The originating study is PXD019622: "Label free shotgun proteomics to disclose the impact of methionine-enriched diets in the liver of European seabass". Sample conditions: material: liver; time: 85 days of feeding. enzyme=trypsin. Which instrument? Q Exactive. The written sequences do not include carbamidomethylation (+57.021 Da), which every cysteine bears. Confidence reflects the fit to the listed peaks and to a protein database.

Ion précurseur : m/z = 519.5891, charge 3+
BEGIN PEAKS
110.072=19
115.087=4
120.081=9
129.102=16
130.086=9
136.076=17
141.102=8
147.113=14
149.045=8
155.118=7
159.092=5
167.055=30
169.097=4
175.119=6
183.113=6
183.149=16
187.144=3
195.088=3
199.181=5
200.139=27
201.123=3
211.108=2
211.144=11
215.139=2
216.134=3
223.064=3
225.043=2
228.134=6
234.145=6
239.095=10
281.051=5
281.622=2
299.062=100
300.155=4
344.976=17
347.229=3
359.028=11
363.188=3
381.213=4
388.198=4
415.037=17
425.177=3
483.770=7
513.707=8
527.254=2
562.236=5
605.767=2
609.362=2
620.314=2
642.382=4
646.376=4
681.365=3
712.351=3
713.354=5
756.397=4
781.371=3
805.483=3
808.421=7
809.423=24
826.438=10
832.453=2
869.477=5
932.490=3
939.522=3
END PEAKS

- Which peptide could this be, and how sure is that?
  HGTEHYWDLALSK (very high)

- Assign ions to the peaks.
  147.11 = y1 | 234.15 = y2 | 347.23 = y3 | 646.38 = y6 | 832.45 = y7 | 195.09 = b2 | 425.18 = b4 | 562.24 = b5 | 281.62 = b5++ | 513.71 = b8++ | 605.77 = b10++ | 129.10 = y1-H2O | 130.09 = y1-NH3 | 216.13 = y2-H2O | 201.12 = y4-NH3++ | 110.07 = imm(H) | 136.08 = imm(Y) | 159.09 = imm(W)

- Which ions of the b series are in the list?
  b2, b4, b5, b8 and b10.

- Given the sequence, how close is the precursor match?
  Compared with the calculated m/z (519.5879), the error amounts to +2.3 ppm.

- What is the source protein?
  U4/U6 small nuclear ribonucleoprotein Prp3 (A0A8C4EN88), residues 686 to 698 (other genes whose proteins hold it: 5).